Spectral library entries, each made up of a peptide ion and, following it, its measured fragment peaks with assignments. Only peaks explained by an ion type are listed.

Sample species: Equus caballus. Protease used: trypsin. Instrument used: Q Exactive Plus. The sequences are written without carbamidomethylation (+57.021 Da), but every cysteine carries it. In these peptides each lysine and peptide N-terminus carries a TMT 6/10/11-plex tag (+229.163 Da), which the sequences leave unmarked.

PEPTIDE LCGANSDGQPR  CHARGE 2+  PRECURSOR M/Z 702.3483
101.071; 116 "Q immonium"
112.087; 131 "R-NH3 immonium"
158.092; 186 "y1-NH3"
175.119; 305 "y1"
230.170; 1000 "whole tag"
255.145; 505 "y2-NH3"
272.172; 171 "y2"
315.259; 189 "a1"
343.254; 212 "b1"
457.251; 818 "y4"
475.289; 51 "a2"
503.285; 94 "b2"
560.306; 88 "b3"
603.347; 47 "a4"
631.343; 114 "b4"
745.385; 89 "b5"
930.411; 77 "b7-NH3"
947.443; 311 "b7"
1004.462; 70 "b8"
1061.444; 164 "y10"
1132.524; 116 "b9"
Probability correct: 99%

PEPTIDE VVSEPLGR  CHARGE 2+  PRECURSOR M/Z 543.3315
102.055; 147 "E immonium"
112.087; 159 "R-NH3 immonium"
158.092; 214 "y1-NH3"
175.119; 795 "y1"
215.114; 105 "y2-NH3"
230.170; 1000 "whole tag"
232.140; 73 "y2"
301.244; 192 "a1"
329.238; 263 "b1"
425.250; 156 "y4-NH3"
428.305; 136 "b2"
442.277; 452 "y4"
515.340; 145 "b3"
616.391; 109 "a4"
644.381; 529 "b4"
658.352; 98 "y6"
757.419; 166 "y7"
Probability correct: 99%

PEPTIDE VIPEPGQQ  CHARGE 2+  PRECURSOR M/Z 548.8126
101.071; 133 "Q immonium"
102.055; 109 "E immonium"
147.076; 255 "y1"
230.170; 961 "whole tag"
257.124; 89 "y2-H2O"
258.107; 84 "y2-NH3"
283.140; 138 "internal-PGQ"
301.242; 167 "a1"
315.129; 64 "y3-NH3"
329.238; 488 "b1"
412.182; 69 "y4-NH3"
414.328; 54 "a2"
429.208; 70 "y4"
442.322; 1000 "b2"
640.423; 100 "a4"
668.417; 280 "b4"
Probability correct: 99%

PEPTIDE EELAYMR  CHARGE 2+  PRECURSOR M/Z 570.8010
102.055; 105 "E immonium"
104.053; 93 "M immonium"
112.087; 52 "R-NH3 immonium"
136.076; 840 "Y immonium"
158.092; 119 "y1-NH3"
175.119; 361 "y1"
230.170; 1000 "whole tag"
289.132; 64 "y2-NH3"
331.217; 224 "a1"
359.212; 537 "b1"
488.255; 134 "b2"
601.339; 136 "b3"
653.343; 49 "y5"
672.376; 253 "b4"
782.385; 49 "y6"
835.439; 103 "b5"
Probability correct: 99%

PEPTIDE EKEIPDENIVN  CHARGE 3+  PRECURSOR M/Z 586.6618
102.055; 90 "E immonium"
133.061; 436 "y1"
215.102; 72 "y2-NH3"
230.170; 792 "whole tag"
232.129; 107 "y2"
423.260; 370 "b3^2+"
456.170; 65 "internal-PDEN"
479.802; 452 "b4^2+"
650.363; 420 "b7^2+"
707.384; 1000 "b8^2+"
763.926; 76 "b9^2+"
845.514; 94 "b3"
958.595; 108 "b4"
Probability correct: 99%